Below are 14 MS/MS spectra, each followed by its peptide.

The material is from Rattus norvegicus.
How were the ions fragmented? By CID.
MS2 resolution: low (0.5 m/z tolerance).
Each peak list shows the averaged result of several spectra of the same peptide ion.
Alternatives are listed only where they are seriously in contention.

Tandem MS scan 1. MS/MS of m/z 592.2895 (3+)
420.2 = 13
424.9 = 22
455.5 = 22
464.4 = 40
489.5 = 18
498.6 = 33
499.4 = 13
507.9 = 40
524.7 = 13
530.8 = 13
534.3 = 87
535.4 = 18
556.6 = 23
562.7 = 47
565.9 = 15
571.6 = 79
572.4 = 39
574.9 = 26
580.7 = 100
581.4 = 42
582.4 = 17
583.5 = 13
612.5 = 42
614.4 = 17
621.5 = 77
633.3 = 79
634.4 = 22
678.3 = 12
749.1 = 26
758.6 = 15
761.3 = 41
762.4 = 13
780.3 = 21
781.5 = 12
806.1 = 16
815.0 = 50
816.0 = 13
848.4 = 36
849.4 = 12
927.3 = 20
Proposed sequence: GQHLSEQFSQVNC(+57.02)LK
Match probability: 0.99
Backbone bonds with an ion: 8 of 14; Taxon: Rattus norvegicus
Peak labels: y3 420.2; y7^2 424.9; b8^2 464.4; y8^2 or b9-H2O^2 498.6; b9^2 507.9; y4 534.3; y4 isotope 535.4; y9^2 or b10-H2O^2 562.7; b10^2 571.6; b11^2 621.5; y5 633.3; y5 isotope 634.4; b12^2 678.3; b13^2 758.6; y6 761.3; y6 isotope 762.4; b7 780.3; b14^2 815.0; y7 848.4; y7 isotope 849.4; b8 927.3

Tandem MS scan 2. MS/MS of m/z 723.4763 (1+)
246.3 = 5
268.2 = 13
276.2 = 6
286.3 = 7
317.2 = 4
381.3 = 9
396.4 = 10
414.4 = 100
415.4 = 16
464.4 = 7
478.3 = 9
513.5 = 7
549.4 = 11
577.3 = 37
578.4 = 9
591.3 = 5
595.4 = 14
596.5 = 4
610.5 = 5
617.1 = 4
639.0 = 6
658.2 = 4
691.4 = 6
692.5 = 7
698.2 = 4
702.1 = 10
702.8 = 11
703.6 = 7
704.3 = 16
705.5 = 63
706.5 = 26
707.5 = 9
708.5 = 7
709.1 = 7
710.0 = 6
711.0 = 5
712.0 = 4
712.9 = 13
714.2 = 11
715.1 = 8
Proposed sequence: LPVPAVK
Match probability: 0.99
Backbone bonds with an ion: 3 of 6; Taxon: Rattus norvegicus
Peak labels: y4 414.4; y4 isotope 415.4; b5 478.3; a6 549.4; b6 577.3; b6 isotope 578.4; precursor-H2O 705.5

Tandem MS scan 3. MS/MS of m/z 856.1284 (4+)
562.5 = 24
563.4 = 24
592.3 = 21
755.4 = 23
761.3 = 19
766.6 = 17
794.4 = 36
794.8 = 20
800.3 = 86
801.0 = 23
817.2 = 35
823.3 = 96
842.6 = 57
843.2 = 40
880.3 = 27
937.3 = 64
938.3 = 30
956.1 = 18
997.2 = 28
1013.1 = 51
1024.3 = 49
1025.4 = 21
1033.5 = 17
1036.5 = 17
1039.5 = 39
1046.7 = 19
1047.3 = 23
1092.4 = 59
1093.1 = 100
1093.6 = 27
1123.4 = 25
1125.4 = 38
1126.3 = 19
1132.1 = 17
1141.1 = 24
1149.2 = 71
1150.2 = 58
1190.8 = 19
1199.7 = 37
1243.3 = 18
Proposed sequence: LHNPPTVNYSPNEGQM(+15.99)DLC(+57.02)ITSGC(+57.02)QDGLC(+57.02)K
Match probability: 0.90
Backbone bonds with an ion: 10 of 29; Taxon: Rattus norvegicus
Peak labels: b10^2 562.5; y10^2 563.4; y5 592.3; b14^2 761.3; y7 880.3; y8 937.3; y8 isotope 938.3; b17^2 956.1; y9 1024.3; y9 isotope 1025.4; b9 1036.5; b19^2 1092.4; b10 1123.4; y10 1125.4; y10 isotope 1126.3; b20^2 1149.2; b21^2 1199.7; b22^2 1243.3

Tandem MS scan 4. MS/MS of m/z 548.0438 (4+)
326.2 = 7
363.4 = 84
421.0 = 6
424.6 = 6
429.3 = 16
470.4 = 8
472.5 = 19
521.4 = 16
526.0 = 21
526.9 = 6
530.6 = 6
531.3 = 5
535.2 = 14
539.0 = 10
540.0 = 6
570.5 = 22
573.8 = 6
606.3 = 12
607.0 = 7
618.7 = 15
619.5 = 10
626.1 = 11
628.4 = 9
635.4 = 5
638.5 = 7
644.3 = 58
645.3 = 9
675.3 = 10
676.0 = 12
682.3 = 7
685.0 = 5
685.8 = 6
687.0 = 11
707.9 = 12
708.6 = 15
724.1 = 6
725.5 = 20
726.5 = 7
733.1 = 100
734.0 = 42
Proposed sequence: MKNPFAHLAEPLDPAQPGKK
Match probability: 0.99
Backbone bonds with an ion: 9 of 19; Taxon: Rattus norvegicus
Peak labels: y7^2 363.4; y4 429.3; b8^2 470.4; y10^2 526.0; b10^2 570.5; y17^3 606.3; y12^2 626.1; y6 628.4; y18^3 644.3; b12^2 675.3; y19^3 687.0; y7 725.5; y7 isotope 726.5; b13^2 733.1

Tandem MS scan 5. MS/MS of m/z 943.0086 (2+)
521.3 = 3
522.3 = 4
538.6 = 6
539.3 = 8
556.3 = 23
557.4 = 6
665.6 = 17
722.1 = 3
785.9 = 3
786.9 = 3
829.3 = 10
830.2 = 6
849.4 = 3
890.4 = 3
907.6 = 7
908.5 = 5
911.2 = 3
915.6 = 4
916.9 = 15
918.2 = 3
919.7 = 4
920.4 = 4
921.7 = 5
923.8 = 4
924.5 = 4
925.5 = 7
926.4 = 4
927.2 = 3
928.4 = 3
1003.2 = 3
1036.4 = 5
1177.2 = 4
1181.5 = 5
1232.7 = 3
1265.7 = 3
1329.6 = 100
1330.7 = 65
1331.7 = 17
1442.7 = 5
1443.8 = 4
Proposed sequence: NLSQLPPVQIVM(+15.99)DSLSK
Match probability: 0.90
Backbone bonds with an ion: 6 of 16; Taxon: Rattus norvegicus
Peak labels: b5-NH3 539.3; b5 556.3; b5 isotope 557.4; y12^2 665.6; y14^2 785.9; y15^2 829.3; b8 849.4; y8-H2O 890.4; y9 1036.4; y11 1232.7; y12 1329.6; y12 isotope 1330.7; y13 1442.7; y13 isotope 1443.8

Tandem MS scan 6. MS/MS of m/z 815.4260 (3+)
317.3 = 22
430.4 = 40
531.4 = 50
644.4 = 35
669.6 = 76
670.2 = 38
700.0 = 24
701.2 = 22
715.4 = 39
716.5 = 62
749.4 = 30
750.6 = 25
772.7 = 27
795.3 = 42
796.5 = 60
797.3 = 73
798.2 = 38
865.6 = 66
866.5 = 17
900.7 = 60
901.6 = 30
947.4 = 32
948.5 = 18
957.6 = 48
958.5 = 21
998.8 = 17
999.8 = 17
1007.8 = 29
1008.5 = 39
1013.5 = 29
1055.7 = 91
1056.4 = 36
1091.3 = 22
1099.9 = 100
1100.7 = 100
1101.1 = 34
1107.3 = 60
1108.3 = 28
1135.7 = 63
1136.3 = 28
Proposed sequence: M(+15.99)AATQIDSLC(+57.02)PQVINAALTLAAR
Match probability: 0.90
Backbone bonds with an ion: 11 of 22
Peak labels: y3 317.3; y4 430.4; y5 531.4; y6 644.4; y13^2 669.6; y7 715.4; b13^2 716.5; y14^2 749.4; b14^2 772.7; b16^2 865.6; y9 900.7; y9 isotope 901.6; b9 947.4; b9 isotope 948.5; b18^2 957.6; b19^2 1008.5; y10 1013.5; b20-H2O^2 1055.7; b21-H2O^2 1091.3; b21^2 1099.9; b10 1107.3; b10 isotope 1108.3; b22^2 1135.7

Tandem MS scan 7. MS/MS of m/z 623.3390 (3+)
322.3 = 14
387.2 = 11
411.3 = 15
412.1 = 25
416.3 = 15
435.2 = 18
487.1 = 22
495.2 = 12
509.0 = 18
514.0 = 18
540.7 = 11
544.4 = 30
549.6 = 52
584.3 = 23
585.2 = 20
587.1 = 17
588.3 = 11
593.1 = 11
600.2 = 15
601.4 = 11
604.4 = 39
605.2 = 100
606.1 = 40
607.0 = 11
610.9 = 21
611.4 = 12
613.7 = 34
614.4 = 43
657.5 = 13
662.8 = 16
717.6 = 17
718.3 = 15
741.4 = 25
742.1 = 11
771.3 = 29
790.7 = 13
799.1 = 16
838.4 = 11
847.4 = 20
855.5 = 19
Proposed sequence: GTLDPTWALQQLQQLR
Match probability: 0.99
Backbone bonds with an ion: 9 of 15
Peak labels: b4 387.2; y3 416.3; y8^2 514.0; y4 544.4; y9^2 549.6; y5 657.5; b12^2 662.8; y12^2 741.4; b7 771.3; y13^2 799.1; b15^2 847.4; y14^2 855.5

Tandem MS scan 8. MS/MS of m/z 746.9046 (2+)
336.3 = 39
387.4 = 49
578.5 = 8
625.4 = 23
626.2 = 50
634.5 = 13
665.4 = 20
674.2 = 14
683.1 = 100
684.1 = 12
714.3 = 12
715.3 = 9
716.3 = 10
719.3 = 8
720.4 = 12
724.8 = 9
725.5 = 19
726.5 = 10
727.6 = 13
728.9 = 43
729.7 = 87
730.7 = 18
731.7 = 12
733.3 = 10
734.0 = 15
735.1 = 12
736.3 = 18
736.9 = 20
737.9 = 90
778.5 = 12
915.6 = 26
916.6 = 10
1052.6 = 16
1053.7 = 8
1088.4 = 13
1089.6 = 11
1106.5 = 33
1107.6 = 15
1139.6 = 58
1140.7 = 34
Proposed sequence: KPQSHHIYDLVR
Match probability: 0.99
Backbone bonds with an ion: 8 of 11; Taxon: Rattus norvegicus
Peak labels: b3-H2O 336.3; y3 387.4; y10^2 634.5; y5 665.4; y11^2 683.1; precursor-H2O^2 737.9; y6 778.5; y7 915.6; y7 isotope 916.6; y8 1052.6; y8 isotope 1053.7; b9 1106.5; b9 isotope 1107.6; y9 1139.6; y9 isotope 1140.7

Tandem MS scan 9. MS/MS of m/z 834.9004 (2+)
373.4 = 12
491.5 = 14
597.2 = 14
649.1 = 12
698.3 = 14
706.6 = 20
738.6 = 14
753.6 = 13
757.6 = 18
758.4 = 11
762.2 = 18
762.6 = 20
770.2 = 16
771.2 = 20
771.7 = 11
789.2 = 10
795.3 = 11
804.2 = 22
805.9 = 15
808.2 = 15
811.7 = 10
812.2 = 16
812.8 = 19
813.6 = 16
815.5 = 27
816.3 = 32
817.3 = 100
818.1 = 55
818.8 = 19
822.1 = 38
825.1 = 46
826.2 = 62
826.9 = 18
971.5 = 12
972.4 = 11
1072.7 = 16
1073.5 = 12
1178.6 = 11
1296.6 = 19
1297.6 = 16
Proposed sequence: KEDSHTTLHETTNR
Match probability: 0.99
Backbone bonds with an ion: 7 of 13; Taxon: Rattus norvegicus
Peak labels: b3 373.4; y4 491.5; y11^2 649.1; b6 698.3; y12^2 706.6; y6 757.6; y6 isotope 758.4; y13^2 771.2; precursor-H2O^2 826.2; y8 971.5; y9 1072.7; y9 isotope 1073.5; b10 1178.6; y11 1296.6; y11 isotope 1297.6

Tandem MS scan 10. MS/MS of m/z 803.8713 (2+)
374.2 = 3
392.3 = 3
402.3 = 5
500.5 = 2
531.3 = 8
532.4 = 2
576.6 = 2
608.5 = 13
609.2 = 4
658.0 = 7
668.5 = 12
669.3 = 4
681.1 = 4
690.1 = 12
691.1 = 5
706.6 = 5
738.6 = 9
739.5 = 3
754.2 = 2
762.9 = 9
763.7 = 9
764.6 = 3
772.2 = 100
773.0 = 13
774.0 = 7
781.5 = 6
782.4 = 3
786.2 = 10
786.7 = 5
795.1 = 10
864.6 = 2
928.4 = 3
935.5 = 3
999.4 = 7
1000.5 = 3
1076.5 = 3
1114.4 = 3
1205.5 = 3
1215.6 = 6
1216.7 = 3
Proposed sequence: MPYTDAM(+15.99)IHEVQR
Match probability: 0.99
Backbone bonds with an ion: 8 of 12; Taxon: Rattus norvegicus
Peak labels: b3-H2O 374.2; b3 392.3; y3 402.3; y8^2 500.5; y4 531.3; y4 isotope 532.4; y10^2 608.5; y5 668.5; y11^2 690.1; y12^2 738.6; y6 781.5; y6 isotope 782.4; precursor-H2O^2 795.1; b9 1076.5; b10 1205.5; y10 1215.6; y10 isotope 1216.7

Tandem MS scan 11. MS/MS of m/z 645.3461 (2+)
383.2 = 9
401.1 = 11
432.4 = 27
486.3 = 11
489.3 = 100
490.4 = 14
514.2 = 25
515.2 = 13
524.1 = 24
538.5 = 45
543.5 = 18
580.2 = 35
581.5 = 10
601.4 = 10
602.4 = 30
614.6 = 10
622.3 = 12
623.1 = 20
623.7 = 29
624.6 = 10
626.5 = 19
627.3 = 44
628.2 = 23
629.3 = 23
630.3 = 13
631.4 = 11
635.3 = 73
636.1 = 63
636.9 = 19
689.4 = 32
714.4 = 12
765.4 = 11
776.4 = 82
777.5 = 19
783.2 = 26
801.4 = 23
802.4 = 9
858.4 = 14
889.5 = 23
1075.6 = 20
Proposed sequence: ITWISSLGGEAR
Match probability: 0.99
Backbone bonds with an ion: 7 of 11
Peak labels: b3-H2O 383.2; y4 432.4; a4 486.3; y5 489.3; y5 isotope 490.4; b4 514.2; y10^2 538.5; b5 601.4; y6 602.4; y7 689.4; y8 776.4; y8 isotope 777.5; b7 801.4; b7 isotope 802.4; b8 858.4; y9 889.5; y10 1075.6

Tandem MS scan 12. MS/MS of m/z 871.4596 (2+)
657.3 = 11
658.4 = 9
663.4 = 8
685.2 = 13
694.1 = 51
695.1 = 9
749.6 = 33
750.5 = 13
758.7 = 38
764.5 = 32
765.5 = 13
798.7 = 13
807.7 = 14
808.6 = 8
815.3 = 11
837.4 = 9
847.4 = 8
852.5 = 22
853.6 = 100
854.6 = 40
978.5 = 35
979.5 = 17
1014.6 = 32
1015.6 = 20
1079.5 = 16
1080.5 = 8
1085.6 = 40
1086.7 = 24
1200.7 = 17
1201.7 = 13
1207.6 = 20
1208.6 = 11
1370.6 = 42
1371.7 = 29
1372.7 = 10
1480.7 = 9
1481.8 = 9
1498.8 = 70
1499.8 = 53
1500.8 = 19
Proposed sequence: LLEGEDAHLTQYKPK
Match probability: 0.99
Backbone bonds with an ion: 10 of 14; Taxon: Rattus norvegicus
Peak labels: b6 657.3; y5 663.4; y12^2 694.1; y13^2 758.7; y6 764.5; y6 isotope 765.5; a8 837.4; b8-H2O 847.4; b9 978.5; b9 isotope 979.5; y8 1014.6; y8 isotope 1015.6; b10 1079.5; b10 isotope 1080.5; y9 1085.6; y9 isotope 1086.7; y10 1200.7; y10 isotope 1201.7; b11 1207.6; b11 isotope 1208.6; b12 1370.6; b12 isotope 1371.7; b13-H2O 1480.7; b13-H2O isotope 1481.8; b13 1498.8; b13 isotope 1499.8

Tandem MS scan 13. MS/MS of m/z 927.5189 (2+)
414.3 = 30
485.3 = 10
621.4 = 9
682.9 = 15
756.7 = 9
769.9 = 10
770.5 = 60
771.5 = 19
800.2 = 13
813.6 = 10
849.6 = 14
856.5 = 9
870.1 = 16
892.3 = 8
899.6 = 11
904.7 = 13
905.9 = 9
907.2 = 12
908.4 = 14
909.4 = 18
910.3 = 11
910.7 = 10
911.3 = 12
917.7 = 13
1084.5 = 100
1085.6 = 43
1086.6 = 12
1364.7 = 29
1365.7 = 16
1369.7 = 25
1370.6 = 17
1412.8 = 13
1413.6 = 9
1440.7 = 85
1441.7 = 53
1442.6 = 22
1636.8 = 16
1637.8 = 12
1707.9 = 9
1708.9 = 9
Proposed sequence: GVVSFPIRVEPGMAPVAK
Match probability: 0.99
Backbone bonds with an ion: 10 of 17; Taxon: Rattus norvegicus
Peak labels: y4 414.3; y5 485.3; y13^2 682.9; y14^2 756.7; y8 770.5; y8 isotope 771.5; y15^2 800.2; y16^2 849.6; b8 856.5; b10 1084.5; b10 isotope 1085.6; y13 1364.7; y13 isotope 1365.7; b13 1369.7; b13 isotope 1370.6; b14 1440.7; b14 isotope 1441.7; b16 1636.8; b16 isotope 1637.8; b17 1707.9; b17 isotope 1708.9

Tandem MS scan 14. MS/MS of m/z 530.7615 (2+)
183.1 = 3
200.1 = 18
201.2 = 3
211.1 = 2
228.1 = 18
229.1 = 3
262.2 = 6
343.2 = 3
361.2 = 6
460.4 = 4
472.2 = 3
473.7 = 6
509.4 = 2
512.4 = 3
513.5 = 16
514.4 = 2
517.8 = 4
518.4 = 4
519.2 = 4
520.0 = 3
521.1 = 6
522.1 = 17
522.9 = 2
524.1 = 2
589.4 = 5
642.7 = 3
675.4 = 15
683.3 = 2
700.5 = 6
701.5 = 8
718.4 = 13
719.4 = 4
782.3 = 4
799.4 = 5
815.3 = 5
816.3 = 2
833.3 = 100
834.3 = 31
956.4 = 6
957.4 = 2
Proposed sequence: NLDEEVVDK
Match probability: 0.99
Backbone bonds with an ion: 6 of 8
Peak labels: a2 200.1; b2-NH3 211.1; b2 228.1; y2 262.2; y3 361.2; y4 460.4; b4 472.2; precursor-H2O^2 522.1; y5 589.4; b6-NH3 683.3; y6 718.4; y6 isotope 719.4; b7-NH3 782.3; b7 799.4; y7 833.3; y7 isotope 834.3